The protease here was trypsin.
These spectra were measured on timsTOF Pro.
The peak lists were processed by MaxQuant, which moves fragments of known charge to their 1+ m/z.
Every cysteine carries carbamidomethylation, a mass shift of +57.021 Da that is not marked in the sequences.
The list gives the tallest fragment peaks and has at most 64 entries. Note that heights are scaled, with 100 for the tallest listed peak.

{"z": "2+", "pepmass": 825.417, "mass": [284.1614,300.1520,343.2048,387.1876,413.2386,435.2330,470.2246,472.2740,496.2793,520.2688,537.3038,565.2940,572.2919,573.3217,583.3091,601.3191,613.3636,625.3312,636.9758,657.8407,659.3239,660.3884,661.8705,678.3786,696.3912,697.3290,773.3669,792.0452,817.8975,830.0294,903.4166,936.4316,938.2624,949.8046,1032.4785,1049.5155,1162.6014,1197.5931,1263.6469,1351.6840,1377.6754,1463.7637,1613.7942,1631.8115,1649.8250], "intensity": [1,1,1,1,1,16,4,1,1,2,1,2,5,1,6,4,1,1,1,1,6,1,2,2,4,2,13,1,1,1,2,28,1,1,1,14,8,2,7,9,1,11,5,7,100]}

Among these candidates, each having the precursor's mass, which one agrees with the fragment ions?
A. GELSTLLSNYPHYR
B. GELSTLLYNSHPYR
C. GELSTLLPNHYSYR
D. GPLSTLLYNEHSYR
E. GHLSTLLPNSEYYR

B, i.e. GELSTLLYNSHPYR.

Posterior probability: 99%
Labelled peaks: {"precursor": 1649.83, "y7": 936.43, "y3": 435.23, "y8": 1049.52, "y6": 773.37, "y12": 1463.76, "y9": 1162.60, "y10": 1263.65, "b6-H2O": 583.31, "y5": 659.32, "y4": 572.29, "b6": 601.32, "b5-H2O": 470.22, "b7-H2O": 696.39, "b11-H2O": 1197.59, "b3": 300.15, "b4": 387.19, "y8-NH3": 1032.48, "a6": 573.32}